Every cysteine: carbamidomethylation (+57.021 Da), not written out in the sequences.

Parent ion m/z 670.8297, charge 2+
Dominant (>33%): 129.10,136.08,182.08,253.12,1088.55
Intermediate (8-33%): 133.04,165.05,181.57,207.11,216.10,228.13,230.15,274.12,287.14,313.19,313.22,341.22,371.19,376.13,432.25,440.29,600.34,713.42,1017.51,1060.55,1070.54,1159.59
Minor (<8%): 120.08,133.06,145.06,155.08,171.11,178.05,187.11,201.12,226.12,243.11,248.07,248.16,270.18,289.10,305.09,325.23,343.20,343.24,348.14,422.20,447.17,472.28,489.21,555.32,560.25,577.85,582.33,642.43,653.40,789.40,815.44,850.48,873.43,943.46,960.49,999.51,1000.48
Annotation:
182.08 y(1)
253.12 y(2)
136.08 immonium Y
1088.55 b(10)
1017.51 b(9)
230.15 b(2)
713.42 b(6)
133.04 immonium C(cam)
216.10 SGA internal
376.13 CSGA internal
371.19 IEQ internal
600.34 b(5)
1159.59 b(11)
1070.54 b(10)-H2O
287.14 SGAA internal
1060.55 a(10)
274.12 LC internal
305.09 CSG internal
582.33 b(5)-H2O
472.28 b(4)
960.49 b(8)
999.51 b(9)-H2O
325.23 b(3)-H2O
343.24 b(3)
145.06 SG internal
489.21 QLCS internal
943.46 b(8)-NH3
1000.48 b(9)-NH3
Proposed peptide: TKIEQLCSGAAY (prob. 0.99)
Modified residues: only the fixed ones
Monoisotopic mass: 1339.6442 Da
Error: +0.5 ppm
Share of listed intensity explained: 58%
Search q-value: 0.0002

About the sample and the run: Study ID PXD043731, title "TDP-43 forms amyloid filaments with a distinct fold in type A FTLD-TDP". In terms of species, the sample is from Homo sapiens. The proteins were cleaved with chymotrypsin. Acquisition details: instrument Orbitrap Eclipse, fragmentation HCD.